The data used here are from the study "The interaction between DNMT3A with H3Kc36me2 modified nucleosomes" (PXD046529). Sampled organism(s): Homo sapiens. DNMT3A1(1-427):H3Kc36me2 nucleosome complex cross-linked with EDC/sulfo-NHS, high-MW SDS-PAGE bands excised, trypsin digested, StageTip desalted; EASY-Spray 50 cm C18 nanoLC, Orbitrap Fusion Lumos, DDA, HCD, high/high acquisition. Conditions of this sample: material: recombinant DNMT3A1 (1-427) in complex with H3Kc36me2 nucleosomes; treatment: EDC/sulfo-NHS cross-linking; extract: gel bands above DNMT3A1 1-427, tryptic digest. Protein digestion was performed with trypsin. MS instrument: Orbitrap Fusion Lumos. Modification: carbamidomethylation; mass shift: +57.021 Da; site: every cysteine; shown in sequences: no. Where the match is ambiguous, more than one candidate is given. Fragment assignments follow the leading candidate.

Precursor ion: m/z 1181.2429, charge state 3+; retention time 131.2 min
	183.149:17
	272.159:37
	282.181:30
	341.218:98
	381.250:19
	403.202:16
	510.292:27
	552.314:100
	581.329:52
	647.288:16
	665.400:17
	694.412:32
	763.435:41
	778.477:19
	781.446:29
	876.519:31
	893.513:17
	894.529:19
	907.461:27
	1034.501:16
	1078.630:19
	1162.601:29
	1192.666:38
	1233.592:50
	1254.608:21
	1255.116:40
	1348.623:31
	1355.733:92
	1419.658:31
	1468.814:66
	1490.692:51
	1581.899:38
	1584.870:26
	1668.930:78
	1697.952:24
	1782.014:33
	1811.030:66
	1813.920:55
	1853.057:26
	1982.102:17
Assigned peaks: 1233.592 [y11], 1348.623 [y12 +D], 1419.658 [y13 +A], 1490.692 [y14 +A], 1813.920 [y17 +PLI], 907.461 [y17(2+)], 1254.608 [y22(2+)], 272.159 [b3 +SAL], 403.202 [b4 +M], 1034.501 [b9], 647.288 [b6-17], 581.329 [int(PLIAAD)], 1255.116 [y22(2+) isotope]
First choice: SALMFNLQEPYFTWPLIAADGGYAFKYENGK [90%]
Modifications: none | Formula: C168H237N37O46S | Monoisotopic mass: 3540.7064 Da | Mass error: +0.1 ppm | Explained intensity: 30% | Taxon: Escherichia coli | Stretches of unproven order: S1-L3, F5-E9, P10-W14, P15-I17, G21-K31